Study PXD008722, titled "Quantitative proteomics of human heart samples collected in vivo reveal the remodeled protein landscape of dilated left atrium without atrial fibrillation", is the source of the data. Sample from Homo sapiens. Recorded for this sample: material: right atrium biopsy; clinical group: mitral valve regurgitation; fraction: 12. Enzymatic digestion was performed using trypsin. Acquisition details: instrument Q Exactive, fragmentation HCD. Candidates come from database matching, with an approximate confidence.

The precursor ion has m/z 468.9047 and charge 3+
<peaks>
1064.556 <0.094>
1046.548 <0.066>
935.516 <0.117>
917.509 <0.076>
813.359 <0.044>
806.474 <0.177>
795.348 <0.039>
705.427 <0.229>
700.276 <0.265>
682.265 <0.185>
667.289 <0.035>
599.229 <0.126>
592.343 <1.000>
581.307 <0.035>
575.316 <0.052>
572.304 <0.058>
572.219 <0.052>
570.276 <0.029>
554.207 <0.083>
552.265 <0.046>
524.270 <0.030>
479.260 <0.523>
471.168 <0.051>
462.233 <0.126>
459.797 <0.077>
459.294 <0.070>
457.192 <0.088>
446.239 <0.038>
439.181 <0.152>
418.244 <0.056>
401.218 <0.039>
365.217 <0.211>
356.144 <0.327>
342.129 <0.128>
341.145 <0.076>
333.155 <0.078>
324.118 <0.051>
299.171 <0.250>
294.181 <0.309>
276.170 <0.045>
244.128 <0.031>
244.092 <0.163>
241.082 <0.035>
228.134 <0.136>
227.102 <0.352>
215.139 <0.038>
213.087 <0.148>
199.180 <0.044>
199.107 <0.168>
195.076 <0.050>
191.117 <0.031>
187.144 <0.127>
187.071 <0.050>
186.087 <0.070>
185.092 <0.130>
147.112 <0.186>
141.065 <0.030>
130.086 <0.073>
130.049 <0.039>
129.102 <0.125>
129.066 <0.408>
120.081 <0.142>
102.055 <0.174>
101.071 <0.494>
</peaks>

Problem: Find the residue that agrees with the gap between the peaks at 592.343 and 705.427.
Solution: The match is leucine or isoleucine (L/I): gap 113.084, residue mass 113.084.

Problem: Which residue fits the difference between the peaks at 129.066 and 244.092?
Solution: The match is aspartate (D): gap 115.026, residue mass 115.027.

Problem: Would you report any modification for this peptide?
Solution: No reportable modification.

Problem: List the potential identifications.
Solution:
1. GADPEETILNAFK (99%)

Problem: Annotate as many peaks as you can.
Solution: 101.071 is a2, 102.055 is imm. E, 120.081 is imm. F, 129.066 is b2, 129.102 is y1-18, 130.086 is y1-17, 147.112 is y1, 185.092 is internal DP-28, 186.087 is internal NA, 187.071 is internal AD, 187.144 is internal TI-28, 199.107 is internal PE-28, 213.087 is internal DP, 215.139 is internal TI, 227.102 is internal PE, 228.134 is internal LN, 244.092 is b3, 276.170 is y2-18, 294.181 is y2, 299.171 is internal LNA, 324.118 is internal DPE-18, 333.155 is internal NAF, 341.145 is b4, 342.129 is internal DPE, 356.144 is internal PEE, 365.217 is y3, 446.239 is internal LNAF, 457.192 is internal PEET, 462.233 is y4-17, 471.168 is internal DPEE, 479.260 is y4, 524.270 is y9-17^2, 570.276 is internal PEETI, 572.304 is y10-18^2, 575.316 is y5-17, 581.307 is y10^2, 592.343 is y5, 599.229 is b6, 682.265 is b7-18, 700.276 is b7, 705.427 is y6, 795.348 is b8-18, 806.474 is y7, 813.359 is b8, 917.509 is y8-18, 935.516 is y8, 1046.548 is y9-18, 1064.556 is y9

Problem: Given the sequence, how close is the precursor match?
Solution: Calc. m/z 468.9050, error -0.7 ppm.

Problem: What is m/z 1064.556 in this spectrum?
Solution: m/z 1064.556, ion y9, the last 9 residues (EETILNAFK), charge 1+.

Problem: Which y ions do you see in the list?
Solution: y1, y2, y3, y4, y5, y6, y7, y8, y9 and y10.

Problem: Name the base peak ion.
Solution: Identity of m/z 592.343: y5 - the last 5 residues (LNAFK), charge 1+.